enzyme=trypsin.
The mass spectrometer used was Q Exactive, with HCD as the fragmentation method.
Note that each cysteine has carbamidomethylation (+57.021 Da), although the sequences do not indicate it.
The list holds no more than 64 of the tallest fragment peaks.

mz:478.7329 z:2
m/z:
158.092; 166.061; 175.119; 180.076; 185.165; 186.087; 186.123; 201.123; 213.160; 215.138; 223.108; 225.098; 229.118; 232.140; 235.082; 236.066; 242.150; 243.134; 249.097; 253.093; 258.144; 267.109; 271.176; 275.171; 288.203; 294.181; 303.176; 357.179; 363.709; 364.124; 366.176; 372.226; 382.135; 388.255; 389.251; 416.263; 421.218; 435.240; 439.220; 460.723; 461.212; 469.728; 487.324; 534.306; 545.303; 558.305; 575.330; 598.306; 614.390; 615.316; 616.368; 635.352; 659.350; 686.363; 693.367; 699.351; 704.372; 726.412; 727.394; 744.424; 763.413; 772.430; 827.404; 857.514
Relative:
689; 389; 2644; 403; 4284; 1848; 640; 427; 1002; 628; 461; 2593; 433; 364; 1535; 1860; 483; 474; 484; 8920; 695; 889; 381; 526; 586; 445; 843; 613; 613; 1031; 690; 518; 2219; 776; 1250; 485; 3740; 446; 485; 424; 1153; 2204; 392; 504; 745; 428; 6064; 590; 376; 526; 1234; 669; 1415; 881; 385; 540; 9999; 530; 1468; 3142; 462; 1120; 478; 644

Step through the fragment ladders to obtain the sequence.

Since the precursor at m/z 478.7329 has charge 2+, its neutral mass is 955.451 Da.

y series, read from the C-terminus, beginning at water plus a proton (19.018):
y1 175.119: +156.101 = R
y2 288.203: +113.084 = L/I
y3 389.251: +101.048 = T
y4 575.330: +186.079 = W
y5 704.372: +129.042 = E
Step from the last y ion to MH+: 252.09 = a gap that could be D + H

b-ion ladder, read starting at the N-terminus, from a single proton (1.007):
b2 253.093: +252.086 = a gap that could be D + H
b3 382.135: +129.042 = E

Combined: (252.086 Da)EWTLR. These steps give only the mass of each gap. L is written for L/I.

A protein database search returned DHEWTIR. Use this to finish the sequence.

- DH: calculated 252.086, observed 252.086
The peptide's calculated mass is 955.451 Da.

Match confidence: confident, 99%
Marked peaks: {"175.119": "y1+", "288.203": "y2+", "389.251": "y3+", "575.330": "y4+", "704.372": "y5+", "421.218": "y6++", "253.093": "b2+", "382.135": "b3+", "158.092": "y1-NH3+", "271.176": "y2-NH3+", "372.226": "y3-NH3+", "558.305": "y4-NH3+", "686.363": "y5-H2O+", "235.082": "b2-H2O+", "364.124": "b3-H2O+", "225.098": "a2+", "469.728": "p-H2O++", "215.138": "TI internal", "249.097": "HE-H2O internal", "267.109": "HE internal"}